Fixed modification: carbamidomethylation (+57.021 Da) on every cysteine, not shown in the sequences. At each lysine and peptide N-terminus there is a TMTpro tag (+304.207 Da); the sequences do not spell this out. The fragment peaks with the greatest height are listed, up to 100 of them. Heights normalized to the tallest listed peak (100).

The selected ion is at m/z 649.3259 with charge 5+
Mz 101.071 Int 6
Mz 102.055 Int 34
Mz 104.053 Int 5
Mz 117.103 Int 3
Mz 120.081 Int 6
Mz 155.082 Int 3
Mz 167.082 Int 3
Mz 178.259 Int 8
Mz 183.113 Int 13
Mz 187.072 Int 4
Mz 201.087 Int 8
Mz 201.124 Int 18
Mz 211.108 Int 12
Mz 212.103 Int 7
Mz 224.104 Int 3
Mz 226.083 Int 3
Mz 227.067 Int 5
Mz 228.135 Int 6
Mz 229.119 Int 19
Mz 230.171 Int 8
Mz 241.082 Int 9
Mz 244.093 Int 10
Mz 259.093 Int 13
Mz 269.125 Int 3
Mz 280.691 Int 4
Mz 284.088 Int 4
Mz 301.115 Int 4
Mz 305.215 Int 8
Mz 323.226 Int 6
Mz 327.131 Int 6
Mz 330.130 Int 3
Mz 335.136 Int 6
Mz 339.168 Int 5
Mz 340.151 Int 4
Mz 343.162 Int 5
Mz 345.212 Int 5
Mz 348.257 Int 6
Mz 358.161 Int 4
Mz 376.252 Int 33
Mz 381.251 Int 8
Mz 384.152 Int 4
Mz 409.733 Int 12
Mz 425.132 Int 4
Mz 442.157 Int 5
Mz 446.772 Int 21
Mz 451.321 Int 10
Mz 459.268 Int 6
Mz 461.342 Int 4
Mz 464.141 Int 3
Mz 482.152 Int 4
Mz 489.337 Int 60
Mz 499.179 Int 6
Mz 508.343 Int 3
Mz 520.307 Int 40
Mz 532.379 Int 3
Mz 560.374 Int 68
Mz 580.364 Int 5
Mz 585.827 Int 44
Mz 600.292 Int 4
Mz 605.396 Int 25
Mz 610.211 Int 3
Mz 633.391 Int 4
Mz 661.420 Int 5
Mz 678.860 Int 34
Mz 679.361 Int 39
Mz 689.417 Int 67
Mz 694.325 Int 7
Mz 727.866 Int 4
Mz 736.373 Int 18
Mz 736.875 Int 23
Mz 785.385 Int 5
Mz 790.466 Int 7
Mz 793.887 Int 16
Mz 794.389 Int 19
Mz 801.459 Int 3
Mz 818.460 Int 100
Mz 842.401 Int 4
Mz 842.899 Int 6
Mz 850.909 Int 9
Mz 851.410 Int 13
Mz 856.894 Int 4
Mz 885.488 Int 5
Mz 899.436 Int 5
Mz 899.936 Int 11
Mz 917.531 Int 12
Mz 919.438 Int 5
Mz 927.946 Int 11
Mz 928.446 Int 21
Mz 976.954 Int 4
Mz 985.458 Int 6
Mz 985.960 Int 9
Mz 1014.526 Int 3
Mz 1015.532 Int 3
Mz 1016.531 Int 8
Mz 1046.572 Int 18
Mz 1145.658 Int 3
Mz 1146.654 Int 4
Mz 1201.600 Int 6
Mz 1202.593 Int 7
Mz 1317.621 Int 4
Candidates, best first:
1. ALAEEVEVQDGPNDDGEMFMRPGK (confidence 99%)
PTMs: only the fixed ones
Monoisotopic mass: 3241.5881 Da
Precursor mass error: +1.6 ppm
Cleavages seen: 21 of 23
Protein's organism: Mus musculus
Residues the ladder does not order: V8-Q9, G16-E17
Ion assignments: immonium Q at 101.07, immonium E at 102.06, immonium M at 104.05, immonium F at 120.08, int(GP) at 155.08, int(GE) at 187.07, int(AE) at 201.09, int(EV-CO) at 201.12, int(EV-H2O) at 211.11, int(PN) at 212.10, int(VQ) at 228.14, int(EV) at 229.12, int(EE-H2O) at 241.08, int(QD) at 244.09, int(EE) at 259.09, int(GPN) at 269.13, int(QDG) at 301.12, cleaved tag at 305.22, int(PND) at 327.13, int(AEE) at 330.13, int(EEV-H2O) at 340.15, int(VQD) at 343.16, a1 at 348.26, int(EEV) at 358.16, b1 at 376.25, y4++ at 381.25, int(DGPN) at 384.15, int(PNDD) at 442.16, y5++ at 446.77, y1 at 451.32, a2 at 461.34, b2 at 489.34, int(PNDDG) at 499.18, y2 at 508.34, y6++ at 520.31, a3 at 532.38, b3 at 560.37, y7++ at 585.83, y3 at 605.40, a4 at 661.42, y9++ at 678.86, y9++ 13C at 679.36, b4 at 689.42, y10-NH3++ at 727.87, y10++ at 736.37, y10++ 13C at 736.88, a5 at 790.47, y11++ at 793.89, y11++ 13C at 794.39, b5 at 818.46, y12-NH3++ at 842.40, y12-NH3++ 13C at 842.90, y12++ at 850.91, y12++ 13C at 851.41, y13++ at 899.44, y13++ 13C at 899.94, b6 at 917.53, y14-NH3++ at 919.44, y14++ at 927.95, y14++ 13C at 928.45, y15-NH3++ at 976.95, y15++ at 985.46, y15++ 13C at 985.96, b7 at 1046.57

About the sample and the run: This one is from Mus musculus. Recorded for this sample: material: heart. Digestion was done with trypsin. How were the spectra acquired? On Orbitrap Fusion Lumos, using HCD.